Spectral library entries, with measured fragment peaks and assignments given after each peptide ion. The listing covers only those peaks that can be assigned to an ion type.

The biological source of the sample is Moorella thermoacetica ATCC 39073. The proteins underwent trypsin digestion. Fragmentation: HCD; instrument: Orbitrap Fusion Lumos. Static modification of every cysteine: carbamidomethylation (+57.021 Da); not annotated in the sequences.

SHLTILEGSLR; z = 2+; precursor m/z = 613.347
110.0716 (1300) "Imm-H"
175.1192 (4138) "y1"
197.1038 (1161) "a2"
225.0984 (9999) "b2"
251.1502 (658) "internal-HL"
320.1697 (553) "b3-H2O"
338.1821 (2688) "b3"
421.2199 (1136) "b4-H2O"
432.2562 (1828) "y4"
439.2339 (691) "b4"
534.3033 (601) "b5-H2O"
569.8369 (531) "y10^2"
674.3846 (2430) "y6"
787.4689 (2198) "y7"
870.5067 (834) "y8-H2O"
888.5160 (8134) "y8"
983.5940 (780) "y9-H2O"
1001.6001 (7680) "y9"
How sure: almost certain, 99%